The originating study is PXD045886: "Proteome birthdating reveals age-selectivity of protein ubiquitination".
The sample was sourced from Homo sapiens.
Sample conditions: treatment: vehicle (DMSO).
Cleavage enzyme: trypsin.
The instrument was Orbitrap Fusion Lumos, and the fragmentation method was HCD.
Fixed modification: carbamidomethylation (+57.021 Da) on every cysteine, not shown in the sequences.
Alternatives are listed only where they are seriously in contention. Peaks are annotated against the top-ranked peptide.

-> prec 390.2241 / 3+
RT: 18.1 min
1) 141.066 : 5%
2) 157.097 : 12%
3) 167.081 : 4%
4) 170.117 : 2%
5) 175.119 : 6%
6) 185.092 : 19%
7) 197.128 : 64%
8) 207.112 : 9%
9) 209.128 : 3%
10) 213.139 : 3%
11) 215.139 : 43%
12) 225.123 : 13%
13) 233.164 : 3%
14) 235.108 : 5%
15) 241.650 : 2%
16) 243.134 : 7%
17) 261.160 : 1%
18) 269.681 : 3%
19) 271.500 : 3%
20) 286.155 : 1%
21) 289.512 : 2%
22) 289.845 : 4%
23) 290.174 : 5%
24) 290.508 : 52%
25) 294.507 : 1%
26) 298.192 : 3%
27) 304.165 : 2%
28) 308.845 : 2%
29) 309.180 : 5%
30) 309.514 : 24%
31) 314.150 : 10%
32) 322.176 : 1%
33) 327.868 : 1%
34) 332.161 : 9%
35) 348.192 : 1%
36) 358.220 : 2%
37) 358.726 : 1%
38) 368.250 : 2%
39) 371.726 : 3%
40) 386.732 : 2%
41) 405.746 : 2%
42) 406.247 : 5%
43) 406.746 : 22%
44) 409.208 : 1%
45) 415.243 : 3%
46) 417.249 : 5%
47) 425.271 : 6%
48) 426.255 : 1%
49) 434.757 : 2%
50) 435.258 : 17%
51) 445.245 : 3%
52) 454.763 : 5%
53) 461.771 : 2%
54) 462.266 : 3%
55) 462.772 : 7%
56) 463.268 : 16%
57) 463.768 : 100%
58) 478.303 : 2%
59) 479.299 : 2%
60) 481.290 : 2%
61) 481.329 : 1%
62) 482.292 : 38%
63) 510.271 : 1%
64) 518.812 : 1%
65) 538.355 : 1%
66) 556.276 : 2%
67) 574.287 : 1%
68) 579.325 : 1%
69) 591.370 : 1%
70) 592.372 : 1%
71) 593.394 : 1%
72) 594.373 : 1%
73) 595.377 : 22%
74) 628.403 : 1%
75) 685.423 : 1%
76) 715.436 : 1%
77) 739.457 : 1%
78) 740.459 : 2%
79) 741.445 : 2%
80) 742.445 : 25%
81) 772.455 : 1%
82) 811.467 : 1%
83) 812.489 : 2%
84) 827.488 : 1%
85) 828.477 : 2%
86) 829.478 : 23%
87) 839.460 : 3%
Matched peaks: -
Interpretation: unidentified
Precursor neutral mass: 1167.650 Da